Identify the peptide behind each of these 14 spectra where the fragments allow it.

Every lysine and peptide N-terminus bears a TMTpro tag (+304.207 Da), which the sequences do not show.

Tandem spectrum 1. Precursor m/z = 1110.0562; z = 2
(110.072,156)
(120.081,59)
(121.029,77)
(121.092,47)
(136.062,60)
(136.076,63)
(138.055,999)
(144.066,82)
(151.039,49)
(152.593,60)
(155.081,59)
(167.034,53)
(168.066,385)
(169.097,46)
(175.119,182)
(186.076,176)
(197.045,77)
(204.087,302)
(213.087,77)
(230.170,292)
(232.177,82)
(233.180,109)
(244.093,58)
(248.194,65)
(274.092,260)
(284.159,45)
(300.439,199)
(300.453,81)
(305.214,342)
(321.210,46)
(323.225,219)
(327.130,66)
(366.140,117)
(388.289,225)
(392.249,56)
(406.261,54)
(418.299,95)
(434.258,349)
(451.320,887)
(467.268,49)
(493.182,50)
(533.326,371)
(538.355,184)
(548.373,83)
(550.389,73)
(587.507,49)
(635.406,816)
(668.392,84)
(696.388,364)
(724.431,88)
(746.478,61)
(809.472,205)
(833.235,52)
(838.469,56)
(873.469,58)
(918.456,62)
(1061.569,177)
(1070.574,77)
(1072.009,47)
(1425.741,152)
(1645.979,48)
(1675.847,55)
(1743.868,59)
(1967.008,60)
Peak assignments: y1 451.320 | y2 538.355 | y3 724.431 | y4 838.469 | b1 434.258 | b2 533.326 | b3 696.388 | b4 809.472 | y10-H3PO4 1425.741 | a1 406.261 | a3 668.392 | imm. F 120.081 | imm. Y 136.076 | whole tag 305.214
Potential peptides: {"EVYLS(ph)GSFNNWSK": 0.70, "EVYLSGS(ph)FNNWSK": 0.30}
These differ only in where the modification sits.

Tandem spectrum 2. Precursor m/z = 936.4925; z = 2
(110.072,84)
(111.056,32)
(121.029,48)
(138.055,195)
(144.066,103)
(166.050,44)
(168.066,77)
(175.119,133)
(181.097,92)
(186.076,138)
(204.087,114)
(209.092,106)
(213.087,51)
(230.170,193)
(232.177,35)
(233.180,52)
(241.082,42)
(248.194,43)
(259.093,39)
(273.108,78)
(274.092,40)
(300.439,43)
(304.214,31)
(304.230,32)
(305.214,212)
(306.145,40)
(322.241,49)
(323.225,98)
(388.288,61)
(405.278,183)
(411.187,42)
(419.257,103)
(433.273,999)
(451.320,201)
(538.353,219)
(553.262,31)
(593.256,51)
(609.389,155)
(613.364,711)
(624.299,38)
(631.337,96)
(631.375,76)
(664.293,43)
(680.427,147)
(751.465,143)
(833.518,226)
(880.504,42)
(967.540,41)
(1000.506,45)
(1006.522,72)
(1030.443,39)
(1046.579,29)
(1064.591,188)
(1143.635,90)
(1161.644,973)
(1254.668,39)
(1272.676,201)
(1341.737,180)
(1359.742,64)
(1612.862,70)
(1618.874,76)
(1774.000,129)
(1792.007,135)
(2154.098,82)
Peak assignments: y1 451.320 | y2 538.353 | y3 609.389 | y4 680.427 | y5 751.465 | y6 880.504 | y7 967.540 | y8 1064.591 | y9 1161.644 | b1 433.273 | y8-H2O 1046.579 | y9-H2O 1143.635 | y11-H3PO4 1341.737 | b3-H3PO4 613.364 | a1 405.278 | PPSE internal 411.187 | PPSEAA internal 553.262 | whole tag 305.214
Potential peptides: {"QPT(ph)PPSEAAASK": 0.99}
Modifications: phosphorylation on T3

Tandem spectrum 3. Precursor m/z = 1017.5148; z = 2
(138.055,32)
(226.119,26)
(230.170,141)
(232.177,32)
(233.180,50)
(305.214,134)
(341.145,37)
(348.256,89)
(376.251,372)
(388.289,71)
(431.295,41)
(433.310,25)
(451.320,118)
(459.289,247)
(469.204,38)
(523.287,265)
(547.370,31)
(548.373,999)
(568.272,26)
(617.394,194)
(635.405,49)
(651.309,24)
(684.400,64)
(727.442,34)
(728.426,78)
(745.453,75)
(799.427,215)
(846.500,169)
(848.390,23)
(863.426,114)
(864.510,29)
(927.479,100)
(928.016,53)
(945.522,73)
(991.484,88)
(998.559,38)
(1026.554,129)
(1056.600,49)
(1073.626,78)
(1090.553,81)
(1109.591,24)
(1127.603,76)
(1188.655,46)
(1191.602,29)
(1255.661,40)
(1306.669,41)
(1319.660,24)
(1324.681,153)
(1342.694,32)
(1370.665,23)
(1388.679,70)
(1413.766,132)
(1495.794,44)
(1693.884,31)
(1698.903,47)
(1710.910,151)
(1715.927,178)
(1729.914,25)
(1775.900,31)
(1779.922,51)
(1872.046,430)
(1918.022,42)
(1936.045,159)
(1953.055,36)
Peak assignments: y1 451.320 | y2 548.373 | b1 376.251 | b2 523.287 | b5 863.426 | b6 991.484 | b7 1090.553 | b8 1191.602 | b9 1319.660 | y1-H2O 433.310 | y3-H3PO4 617.394 | y4-H3PO4 745.453 | y5-H3PO4 846.500 | y7-H3PO4 1073.626 | y8-H3PO4 1188.655 | y10-H3PO4 1413.766 | b2-CH4SO 459.289 | b4-CH4SO 684.400 | b5-CH4SO 799.427 | b6-CH4SO 927.479 | b7-CH4SO 1026.554 | b8-CH4SO 1127.603 | b9-CH4SO 1255.661 | b10-H3PO4 1388.679 | a1 348.256 | PQ internal 226.119 | PQD internal 341.145 | PQDQ internal 469.204 | PQDQV internal 568.272 | whole tag 305.214
Potential peptides: {"AM(ox)PQDQVTQS(ph)PK": 0.99}
Modifications: oxidation on M2 and phosphorylation on S10

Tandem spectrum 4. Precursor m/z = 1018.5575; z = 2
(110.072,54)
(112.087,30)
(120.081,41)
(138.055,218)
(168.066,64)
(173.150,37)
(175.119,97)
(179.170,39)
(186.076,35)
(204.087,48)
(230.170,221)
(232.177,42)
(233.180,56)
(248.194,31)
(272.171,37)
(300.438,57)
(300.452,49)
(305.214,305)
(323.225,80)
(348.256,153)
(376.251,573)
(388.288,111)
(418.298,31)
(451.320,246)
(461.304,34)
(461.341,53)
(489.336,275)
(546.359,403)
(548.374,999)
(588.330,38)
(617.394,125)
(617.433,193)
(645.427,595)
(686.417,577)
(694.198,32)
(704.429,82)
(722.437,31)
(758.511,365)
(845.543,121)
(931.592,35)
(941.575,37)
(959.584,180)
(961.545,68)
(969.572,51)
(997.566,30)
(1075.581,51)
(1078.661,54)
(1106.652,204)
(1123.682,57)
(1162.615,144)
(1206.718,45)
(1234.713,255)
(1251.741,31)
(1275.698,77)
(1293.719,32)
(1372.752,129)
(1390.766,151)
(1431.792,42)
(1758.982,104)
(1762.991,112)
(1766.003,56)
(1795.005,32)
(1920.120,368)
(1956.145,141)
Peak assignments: y1 451.320 | y2 548.374 | b1 376.251 | b2 489.336 | b3 546.359 | b4 645.427 | b5 758.511 | b6 845.543 | b7 959.584 | b8 1106.652 | b9 1234.713 | y3-H3PO4 617.394 | y4-H3PO4 704.429 | y9-H3PO4 1293.719 | b7-H2O 941.575 | b11-H3PO4 1390.766 | a1 348.256 | a2 461.341 | a4 617.433 | a7 931.592 | a8 1078.661 | a9 1206.718 | precursor-H3PO4 2+ 969.572 | imm. F 120.081 | whole tag 305.214
Potential peptides: {"ALGVISNFQSS(ph)PK": 0.98}
Modifications: phosphorylation on S11

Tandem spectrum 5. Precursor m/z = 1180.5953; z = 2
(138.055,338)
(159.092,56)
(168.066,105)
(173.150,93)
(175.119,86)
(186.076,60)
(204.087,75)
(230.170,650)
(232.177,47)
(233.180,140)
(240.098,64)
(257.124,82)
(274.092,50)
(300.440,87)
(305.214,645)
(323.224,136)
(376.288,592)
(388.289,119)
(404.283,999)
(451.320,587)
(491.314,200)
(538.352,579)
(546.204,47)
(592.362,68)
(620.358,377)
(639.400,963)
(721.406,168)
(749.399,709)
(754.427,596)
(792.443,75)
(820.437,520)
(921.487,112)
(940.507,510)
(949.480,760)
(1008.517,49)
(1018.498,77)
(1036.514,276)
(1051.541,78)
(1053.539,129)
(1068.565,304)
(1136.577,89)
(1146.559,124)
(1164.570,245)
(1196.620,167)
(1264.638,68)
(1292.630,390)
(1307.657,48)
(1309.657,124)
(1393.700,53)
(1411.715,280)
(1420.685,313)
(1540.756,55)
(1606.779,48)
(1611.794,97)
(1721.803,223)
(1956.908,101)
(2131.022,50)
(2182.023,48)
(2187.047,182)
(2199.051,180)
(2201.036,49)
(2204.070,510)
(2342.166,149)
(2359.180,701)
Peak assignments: y1 451.320 | y2 538.352 | y3 639.400 | y4 754.427 | y5 940.507 | y6 1068.565 | y7 1196.620 | y9 1411.715 | y10 1540.756 | y11 1611.794 | y14 1956.908 | b1 404.283 | b2 491.314 | b3 620.358 | b4 749.399 | b5 820.437 | b6 949.480 | b7 1036.514 | b8 1164.570 | b9 1292.630 | b10 1420.685 | b11 1606.779 | b12 1721.803 | y6-NH3 1051.541 | y8-NH3 1307.657 | y9-H2O 1393.700 | b7-H2O 1018.498 | b8-H2O 1146.559 | a1 376.288 | a3 592.362 | a4 721.406 | a5 792.443 | a6 921.487 | a7 1008.517 | a8 1136.577 | a9 1264.638 | QQ internal 257.124 | imm. W 159.092 | whole tag 305.214
Potential peptides: {"VSEEAESQQQWDTSK": 0.99}
Modifications: only the fixed ones

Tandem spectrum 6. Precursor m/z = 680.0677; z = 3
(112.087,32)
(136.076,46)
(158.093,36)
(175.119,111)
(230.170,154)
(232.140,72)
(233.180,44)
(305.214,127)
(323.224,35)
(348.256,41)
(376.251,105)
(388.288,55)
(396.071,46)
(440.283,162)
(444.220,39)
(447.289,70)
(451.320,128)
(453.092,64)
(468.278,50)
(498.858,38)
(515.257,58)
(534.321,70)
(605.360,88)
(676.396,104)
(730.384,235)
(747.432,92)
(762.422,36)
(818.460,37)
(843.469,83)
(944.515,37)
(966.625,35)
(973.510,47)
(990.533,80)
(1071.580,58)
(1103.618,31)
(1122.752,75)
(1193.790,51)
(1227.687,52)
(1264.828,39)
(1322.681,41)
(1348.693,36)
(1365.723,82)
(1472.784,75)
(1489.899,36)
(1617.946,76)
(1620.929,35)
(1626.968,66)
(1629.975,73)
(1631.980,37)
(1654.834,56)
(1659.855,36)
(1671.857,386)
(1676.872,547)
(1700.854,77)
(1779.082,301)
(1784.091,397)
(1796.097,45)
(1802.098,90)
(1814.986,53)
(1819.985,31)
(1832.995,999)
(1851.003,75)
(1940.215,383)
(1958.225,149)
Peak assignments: y1 451.320 | y3 2+ 498.858 | b1 376.251 | b2 447.289 | b3 534.321 | b4 605.360 | b5 676.396 | b6 747.432 | y5-H3PO4 1122.752 | y6-H3PO4 1193.790 | y7-H3PO4 1264.828 | b9-H3PO4 944.515 | b11-H3PO4 1489.899 | a1 348.256 | whole tag 305.214
Potential peptides: {"AASAAAAGS(ph)LKK": 0.90}
Modifications: phosphorylation on S9

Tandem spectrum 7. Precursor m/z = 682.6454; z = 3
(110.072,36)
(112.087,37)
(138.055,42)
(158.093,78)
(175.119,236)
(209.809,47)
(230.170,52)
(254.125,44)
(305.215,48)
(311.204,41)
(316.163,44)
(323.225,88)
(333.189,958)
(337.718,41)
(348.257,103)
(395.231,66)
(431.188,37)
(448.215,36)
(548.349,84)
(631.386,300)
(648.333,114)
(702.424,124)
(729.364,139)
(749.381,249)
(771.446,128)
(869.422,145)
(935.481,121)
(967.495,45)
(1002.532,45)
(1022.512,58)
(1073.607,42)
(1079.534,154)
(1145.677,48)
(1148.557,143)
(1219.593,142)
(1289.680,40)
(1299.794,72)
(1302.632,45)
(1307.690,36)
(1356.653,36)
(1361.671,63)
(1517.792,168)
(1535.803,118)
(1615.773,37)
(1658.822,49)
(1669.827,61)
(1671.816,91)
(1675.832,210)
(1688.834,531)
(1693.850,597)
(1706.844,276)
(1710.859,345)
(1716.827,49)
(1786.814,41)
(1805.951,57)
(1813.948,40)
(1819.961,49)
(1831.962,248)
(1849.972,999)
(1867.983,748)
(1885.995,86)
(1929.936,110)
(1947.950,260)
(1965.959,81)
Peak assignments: y1 175.119 | y3 333.189 | y4 448.215 | y6 648.333 | y7 749.381 | y9 935.481 | y10 1022.512 | y11 1079.534 | b2 548.349 | b3 729.364 | y1-NH3 158.093 | y3-NH3 316.163 | y4-NH3 431.188 | y12-H3PO4 1148.557 | y13-H3PO4 1219.593 | b3-H3PO4 631.386 | b4-H3PO4 702.424 | b5-H3PO4 869.422 | b13-H3PO4 1615.773 | imm. R-NH3 112.087 | whole tag 305.215
Potential peptides: {"SRT(ph)AS(ph)GSSVTSLDGTR": 0.75, "S(ph)RTAS(ph)GSSVTSLDGTR": 0.20}
These differ only in where the modification sits.

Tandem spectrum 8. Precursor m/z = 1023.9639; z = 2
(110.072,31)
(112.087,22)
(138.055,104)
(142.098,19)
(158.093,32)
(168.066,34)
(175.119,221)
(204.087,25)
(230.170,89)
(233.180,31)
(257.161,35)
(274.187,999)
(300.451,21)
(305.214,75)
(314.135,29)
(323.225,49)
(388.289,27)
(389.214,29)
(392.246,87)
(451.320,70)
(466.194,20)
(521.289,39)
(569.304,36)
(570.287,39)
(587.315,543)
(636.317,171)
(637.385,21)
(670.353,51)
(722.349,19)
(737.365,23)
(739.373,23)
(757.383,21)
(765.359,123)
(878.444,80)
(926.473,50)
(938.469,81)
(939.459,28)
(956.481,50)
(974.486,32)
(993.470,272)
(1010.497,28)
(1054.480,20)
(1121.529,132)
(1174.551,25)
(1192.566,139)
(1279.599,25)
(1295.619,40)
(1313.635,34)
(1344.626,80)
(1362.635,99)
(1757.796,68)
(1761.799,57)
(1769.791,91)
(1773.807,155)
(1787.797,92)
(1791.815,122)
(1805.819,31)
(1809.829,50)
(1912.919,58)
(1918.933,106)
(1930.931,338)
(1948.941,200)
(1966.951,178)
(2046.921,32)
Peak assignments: y1 175.119 | y2 274.187 | y3 389.214 | y5 587.315 | b1 392.246 | b2 521.289 | b3 636.317 | b4 765.359 | b5 878.444 | b6 993.470 | b7 1121.529 | b8 1192.566 | b9 1279.599 | y1-NH3 158.093 | y2-NH3 257.161 | y5-H2O 569.304 | y5-NH3 570.287 | y6-H3PO4 670.353 | y7-H3PO4 757.383 | y9-H3PO4 956.481 | y12-H3PO4 1313.635 | b8-H2O 1174.551 | b10-H3PO4 1362.635 | a4 737.365 | precursor 2046.921 | PTD internal 314.135 | imm. R-NH3 112.087 | whole tag 305.214
Potential peptides: {"SEDELDQAST(ph)PTDVR": 0.99}
Modifications: phosphorylation on T10

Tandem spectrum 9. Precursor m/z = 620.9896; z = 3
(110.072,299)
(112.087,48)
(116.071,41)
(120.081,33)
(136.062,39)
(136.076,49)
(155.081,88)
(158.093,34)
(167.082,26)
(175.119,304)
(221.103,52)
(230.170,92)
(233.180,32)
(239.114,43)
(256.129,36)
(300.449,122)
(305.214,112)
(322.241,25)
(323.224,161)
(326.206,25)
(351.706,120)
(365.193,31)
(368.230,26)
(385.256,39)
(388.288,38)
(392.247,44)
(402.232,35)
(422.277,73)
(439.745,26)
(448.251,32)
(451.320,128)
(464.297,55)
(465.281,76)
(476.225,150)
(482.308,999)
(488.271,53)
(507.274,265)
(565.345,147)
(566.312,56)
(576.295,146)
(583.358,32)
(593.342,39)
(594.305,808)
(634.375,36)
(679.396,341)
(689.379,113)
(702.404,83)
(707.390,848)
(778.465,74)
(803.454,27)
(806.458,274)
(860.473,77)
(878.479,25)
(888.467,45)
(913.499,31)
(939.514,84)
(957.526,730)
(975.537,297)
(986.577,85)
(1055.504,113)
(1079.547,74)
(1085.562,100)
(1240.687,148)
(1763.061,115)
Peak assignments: y1 175.119 | y3 385.256 | y4 482.308 | y9 1055.504 | b1 392.247 | b2 507.274 | b3 594.305 | b4 707.390 | b5 806.458 | y1-NH3 158.093 | y3-NH3 368.230 | y4-H2O 464.297 | y4-NH3 465.281 | y5-H3PO4 565.345 | y6-H3PO4 702.404 | y6-H3PO4 2+ 351.706 | y7-H3PO4 803.454 | y7-H3PO4 2+ 402.232 | y8-H3PO4 860.473 | y9-H3PO4 957.526 | b3-H2O 576.295 | b4-H2O 689.379 | a3 566.312 | a4 679.396 | a5 778.465 | PG internal 155.081 | TH-H2O internal 221.103 | TH internal 239.114 | PGT internal 256.129 | imm. H 110.072 | imm. R-NH3 112.087 | whole tag 305.214
Potential peptides: {"SDSLVPGTHT(ph)PPIR": 0.98}
Modifications: phosphorylation on T10

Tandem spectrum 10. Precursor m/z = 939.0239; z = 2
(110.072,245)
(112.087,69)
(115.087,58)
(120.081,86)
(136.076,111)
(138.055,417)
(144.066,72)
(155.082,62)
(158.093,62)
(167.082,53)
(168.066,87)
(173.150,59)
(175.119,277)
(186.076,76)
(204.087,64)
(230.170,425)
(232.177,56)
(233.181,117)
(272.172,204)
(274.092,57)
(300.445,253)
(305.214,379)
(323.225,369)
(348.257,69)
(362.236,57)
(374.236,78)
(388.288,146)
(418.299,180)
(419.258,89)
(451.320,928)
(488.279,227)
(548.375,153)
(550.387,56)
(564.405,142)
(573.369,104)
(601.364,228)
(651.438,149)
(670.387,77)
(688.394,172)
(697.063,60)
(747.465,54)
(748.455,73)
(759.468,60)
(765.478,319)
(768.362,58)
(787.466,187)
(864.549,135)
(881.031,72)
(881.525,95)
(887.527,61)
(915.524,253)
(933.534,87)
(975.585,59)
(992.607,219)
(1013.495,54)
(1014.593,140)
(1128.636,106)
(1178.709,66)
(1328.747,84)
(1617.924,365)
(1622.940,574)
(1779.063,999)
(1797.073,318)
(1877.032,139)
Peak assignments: y1 451.320 | y2 564.405 | y3 651.438 | y4 765.478 | y5 864.549 | y6 992.607 | y8 1178.709 | b1 362.236 | b2 419.258 | b7 1013.495 | y4-H2O 747.465 | y4-NH3 748.455 | y6-NH3 975.585 | b3-H3PO4 488.279 | b4-H3PO4 601.364 | b5-H3PO4 688.394 | b5-H2O 768.362 | b6-H3PO4 787.466 | b7-H3PO4 915.524 | b8-H3PO4 1014.593 | b9-H3PO4 1128.636 | b11-H3PO4 1328.747 | precursor 1877.032 | whole tag 305.214
Potential peptides: {"GGS(ph)ISVQVNSIK": 0.99}
Modifications: phosphorylation on S3

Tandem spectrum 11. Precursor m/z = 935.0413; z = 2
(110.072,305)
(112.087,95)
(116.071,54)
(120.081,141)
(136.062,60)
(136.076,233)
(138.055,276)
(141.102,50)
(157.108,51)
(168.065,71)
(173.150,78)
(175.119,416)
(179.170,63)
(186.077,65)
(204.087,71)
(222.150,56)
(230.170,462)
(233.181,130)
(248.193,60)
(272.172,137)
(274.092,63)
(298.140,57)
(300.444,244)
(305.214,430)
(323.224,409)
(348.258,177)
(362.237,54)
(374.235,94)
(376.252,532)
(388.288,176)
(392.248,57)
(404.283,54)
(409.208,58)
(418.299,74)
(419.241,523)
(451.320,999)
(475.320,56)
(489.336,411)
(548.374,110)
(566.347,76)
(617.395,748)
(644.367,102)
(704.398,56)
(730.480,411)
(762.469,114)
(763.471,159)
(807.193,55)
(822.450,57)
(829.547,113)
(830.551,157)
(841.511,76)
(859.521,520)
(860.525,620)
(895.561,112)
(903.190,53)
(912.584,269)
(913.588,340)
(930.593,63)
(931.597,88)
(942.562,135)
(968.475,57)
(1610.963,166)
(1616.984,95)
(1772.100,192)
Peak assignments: y1 451.320 | y2 566.347 | y4 762.469 | y5 859.521 | b1 376.252 | b2 489.336 | b3 617.395 | b4 730.480 | b5 829.547 | y5-H2O 841.511 | y6-H3PO4 942.562 | b6-H3PO4 912.584 | a1 348.258 | PPVD internal 409.208 | whole tag 305.214
Potential peptides: {"AIQIVT(ph)PPVDK": 0.99}
Modifications: phosphorylation on T6

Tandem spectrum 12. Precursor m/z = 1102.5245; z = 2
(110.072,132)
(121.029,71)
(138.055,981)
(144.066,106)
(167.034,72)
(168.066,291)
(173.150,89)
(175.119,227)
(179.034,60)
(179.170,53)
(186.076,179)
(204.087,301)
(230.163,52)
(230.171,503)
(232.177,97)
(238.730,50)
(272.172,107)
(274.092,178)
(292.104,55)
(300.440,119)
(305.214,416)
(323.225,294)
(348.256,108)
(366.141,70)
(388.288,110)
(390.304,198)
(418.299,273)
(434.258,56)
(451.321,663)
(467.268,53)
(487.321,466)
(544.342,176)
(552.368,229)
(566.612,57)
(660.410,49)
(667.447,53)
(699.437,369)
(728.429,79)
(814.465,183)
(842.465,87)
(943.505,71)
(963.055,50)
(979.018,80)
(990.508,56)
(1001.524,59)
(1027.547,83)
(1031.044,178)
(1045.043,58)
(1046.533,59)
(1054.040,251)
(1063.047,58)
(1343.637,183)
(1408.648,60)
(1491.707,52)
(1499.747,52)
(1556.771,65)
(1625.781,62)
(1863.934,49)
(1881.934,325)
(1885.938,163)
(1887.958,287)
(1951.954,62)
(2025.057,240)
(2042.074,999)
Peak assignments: y1 451.321 | y2 552.368 | y3 699.437 | y4 814.465 | y5 943.505 | b1 418.299 | b2-H3PO4 487.321 | b3-H3PO4 544.342 | b5-H3PO4 728.429 | b6-H3PO4 842.465 | a1 390.304 | whole tag 305.214
Potential peptides: {"LS(ph)GPSNSSM(ox)EDFTK": 0.95}
Modifications: phosphorylation on S2 and oxidation on M9

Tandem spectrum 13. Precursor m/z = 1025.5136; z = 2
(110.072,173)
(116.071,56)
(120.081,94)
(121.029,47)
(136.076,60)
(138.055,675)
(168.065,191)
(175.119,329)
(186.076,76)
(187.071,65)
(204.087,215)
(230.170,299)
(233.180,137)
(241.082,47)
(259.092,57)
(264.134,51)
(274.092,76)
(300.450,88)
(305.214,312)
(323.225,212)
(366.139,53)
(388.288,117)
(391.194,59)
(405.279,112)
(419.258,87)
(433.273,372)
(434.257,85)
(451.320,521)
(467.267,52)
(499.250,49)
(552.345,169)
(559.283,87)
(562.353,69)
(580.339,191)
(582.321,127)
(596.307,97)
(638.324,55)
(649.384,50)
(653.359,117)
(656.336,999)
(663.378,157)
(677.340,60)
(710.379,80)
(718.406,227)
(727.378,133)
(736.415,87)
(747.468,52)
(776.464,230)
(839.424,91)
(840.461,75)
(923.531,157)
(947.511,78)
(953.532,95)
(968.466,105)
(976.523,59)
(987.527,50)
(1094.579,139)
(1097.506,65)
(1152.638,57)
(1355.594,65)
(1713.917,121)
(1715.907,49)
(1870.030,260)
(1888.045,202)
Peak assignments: y1 451.320 | b1 433.273 | b2 580.339 | b3 727.378 | b4 840.461 | b5 987.527 | y2-H2O 562.353 | y3-H3PO4 649.384 | y4-H3PO4 736.415 | b3-CH4SO 663.378 | b4-CH4SO 776.464 | b5-CH4SO 923.531 | b7-CH4SO 1152.638 | a1 405.279 | a2 552.345 | precursor-H3PO4 2+ 976.523 | imm. F 120.081 | whole tag 305.214
Potential peptides: {"QFM(ox)IFTQSS(ph)EK": 0.75, "QFM(ox)IFTQS(ph)SEK": 0.20}
These differ only in where the modification sits.

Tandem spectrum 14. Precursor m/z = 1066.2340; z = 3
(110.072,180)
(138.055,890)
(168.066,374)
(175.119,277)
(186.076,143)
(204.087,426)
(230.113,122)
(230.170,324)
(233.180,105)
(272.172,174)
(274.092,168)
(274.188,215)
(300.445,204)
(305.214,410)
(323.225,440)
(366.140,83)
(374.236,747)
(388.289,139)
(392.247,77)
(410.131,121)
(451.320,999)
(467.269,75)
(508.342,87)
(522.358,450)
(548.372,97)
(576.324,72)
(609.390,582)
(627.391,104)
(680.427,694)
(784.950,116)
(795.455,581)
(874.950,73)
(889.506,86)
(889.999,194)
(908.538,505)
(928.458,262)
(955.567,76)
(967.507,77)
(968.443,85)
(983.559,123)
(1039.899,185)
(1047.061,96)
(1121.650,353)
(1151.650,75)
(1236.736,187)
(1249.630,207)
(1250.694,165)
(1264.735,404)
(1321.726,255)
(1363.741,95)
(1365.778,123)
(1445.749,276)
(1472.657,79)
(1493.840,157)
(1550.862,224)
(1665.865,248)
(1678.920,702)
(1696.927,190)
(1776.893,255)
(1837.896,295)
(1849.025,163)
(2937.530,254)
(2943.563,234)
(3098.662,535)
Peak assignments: y1 451.320 | y2 522.358 | y3 609.390 | y4 680.427 | y5 795.455 | y6 908.538 | y9 1121.650 | y10 1250.694 | y11 1321.726 | b1 392.247 | b9 1249.630 | b14 1776.893 | b3-H2O 627.391 | b7-H3PO4 983.559 | b9-H3PO4 1151.650 | b9-H3PO4 2+ 576.324 | b10-H3PO4 1264.735 | b11-H3PO4 1365.778 | b11-H2O 1445.749 | b12-H3PO4 1493.840 | b13-H3PO4 1550.862 | b14-H3PO4 1678.920 | b15-H3PO4 2+ 889.506 | b16-H3PO4 1849.025 | TQ internal 230.113 | whole tag 305.214
Potential peptides: {"SPRPTS(ph)APAITQGQVAEGGVLDASAK": 0.75, "S(ph)PRPTSAPAITQGQVAEGGVLDASAK": 0.15, "SPRPT(ph)SAPAITQGQVAEGGVLDASAK": 0.05}
These differ only in where the modification sits.

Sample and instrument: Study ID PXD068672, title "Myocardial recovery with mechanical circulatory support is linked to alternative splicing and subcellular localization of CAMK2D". The sample was sourced from Homo sapiens. The study looks for molecular signatures of myocardial recovery after left ventricular assist device (LVAD) support in heart failure. Paired pre- and post-LVAD left ventricular samples from responders and non-responders, plus non-failing control hearts, were profiled by TMTpro quantitative proteomics and phosphoproteomics. The digestion used trypsin. Data were collected on Q Exactive HF-X. Fragment peaks have been charge-reduced to 1+ wherever their charge could be determined.